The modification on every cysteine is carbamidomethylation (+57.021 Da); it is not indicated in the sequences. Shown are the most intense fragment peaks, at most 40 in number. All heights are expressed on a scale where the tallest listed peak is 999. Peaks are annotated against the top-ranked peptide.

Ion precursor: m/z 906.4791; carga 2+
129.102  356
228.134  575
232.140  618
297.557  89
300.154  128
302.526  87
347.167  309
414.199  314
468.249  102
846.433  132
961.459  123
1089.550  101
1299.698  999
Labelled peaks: 232.140 -> y2, 347.167 -> y3, 846.433 -> y8, 961.459 -> y9, 1089.550 -> y10, 1299.698 -> y12, 300.154 -> b3, 414.199 -> b4, 228.134 -> internal LN
Best match: ADLNVPLKDAVITDDGR - very strong
Elemental formula: C77H130N22O28
Theoretical neutral mass: 1810.9425 Da
Matched intensity: 84%
Bonds covered: 8 of 16
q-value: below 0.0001
Observed mass: 1810.944 Da
Residues the ladder does not order: A1-L3, P6-L7, A10-D14, G16-R17

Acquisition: The sample originates from Microbacterium sp. LEw-1055. Recorded for this sample: strain: Viu22. For digestion, trypsin was used. Recorded on Q Exactive HF.